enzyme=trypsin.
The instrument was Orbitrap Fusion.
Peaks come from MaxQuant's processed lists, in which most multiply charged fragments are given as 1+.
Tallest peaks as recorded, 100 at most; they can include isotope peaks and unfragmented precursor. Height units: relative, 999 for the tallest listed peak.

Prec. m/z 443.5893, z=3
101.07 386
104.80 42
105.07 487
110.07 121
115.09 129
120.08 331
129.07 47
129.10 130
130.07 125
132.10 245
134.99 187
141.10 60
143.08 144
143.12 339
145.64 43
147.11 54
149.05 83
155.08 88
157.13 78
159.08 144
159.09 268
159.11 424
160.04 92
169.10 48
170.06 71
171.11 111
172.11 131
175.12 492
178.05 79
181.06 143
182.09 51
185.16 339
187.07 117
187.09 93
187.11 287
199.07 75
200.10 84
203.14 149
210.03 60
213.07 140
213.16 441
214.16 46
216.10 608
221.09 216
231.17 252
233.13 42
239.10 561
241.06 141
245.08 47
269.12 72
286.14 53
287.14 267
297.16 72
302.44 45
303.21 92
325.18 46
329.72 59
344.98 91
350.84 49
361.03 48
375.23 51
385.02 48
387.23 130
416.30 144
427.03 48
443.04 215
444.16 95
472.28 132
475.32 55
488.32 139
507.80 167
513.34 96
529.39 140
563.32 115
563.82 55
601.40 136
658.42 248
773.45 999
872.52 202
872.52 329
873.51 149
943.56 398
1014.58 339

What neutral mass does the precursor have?
Applying (m/z − 1.00728) × 3 yields 1327.746 Da.

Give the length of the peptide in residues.
The peptide has 12 residues.

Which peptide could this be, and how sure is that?
VSQAAVDELLKR (confidence 0.99)

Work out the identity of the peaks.
y1: 175.12
y2: 303.21
y3: 416.30
y4: 529.39
y5: 658.42
y5 2+: 329.72
y6: 773.45
y6 2+: 387.23
y7: 872.52
y8: 943.56
y8 2+: 472.28
y9: 1014.58
y9 2+: 507.80
b2: 187.11
y10-NH3 2+: 563.32
b2-H2O: 169.10
b3-H2O: 297.16
a2: 159.11
int(SQA-H2O): 269.12
int(AVD): 286.14
int(SQA): 287.14
immonium Q: 101.07

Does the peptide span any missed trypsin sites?
The enzyme failed to cut after K11, giving a count of 1.